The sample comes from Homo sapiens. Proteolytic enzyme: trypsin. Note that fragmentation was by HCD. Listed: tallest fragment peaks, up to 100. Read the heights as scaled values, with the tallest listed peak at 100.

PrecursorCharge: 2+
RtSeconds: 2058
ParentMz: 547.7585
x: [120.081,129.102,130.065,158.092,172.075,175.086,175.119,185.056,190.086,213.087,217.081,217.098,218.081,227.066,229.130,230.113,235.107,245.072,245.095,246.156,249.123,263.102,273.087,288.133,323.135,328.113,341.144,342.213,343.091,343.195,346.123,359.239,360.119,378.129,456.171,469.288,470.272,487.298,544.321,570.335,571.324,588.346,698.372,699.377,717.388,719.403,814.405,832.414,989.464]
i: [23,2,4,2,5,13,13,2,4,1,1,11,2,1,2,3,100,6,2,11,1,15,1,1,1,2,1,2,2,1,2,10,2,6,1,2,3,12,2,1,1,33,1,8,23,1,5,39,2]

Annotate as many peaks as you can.
a2 (235.107), y7 (832.414), y5 (588.346), imm. F (120.081), y6 (717.388), b2 (263.102), y1 (175.119), y4 (487.298), y2 (246.156), y3 (359.239), y6-18 (699.377), b3 (378.129), y7-18 (814.405), y4-17 (470.272), int TQ (230.113), y3-17 (342.213), y4-18 (469.288), b3-18 (360.119), b2-18 (245.095), int N[Deamidated]ET-18 (328.113), y1-17 (158.092), int N[Deamidated]ET (346.123), y2-17 (229.130), y5-18 (570.335), y5-17 (571.324), int TQL (343.195)

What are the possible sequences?
DFN[Deamidated]ETQLAR [confident, 99%]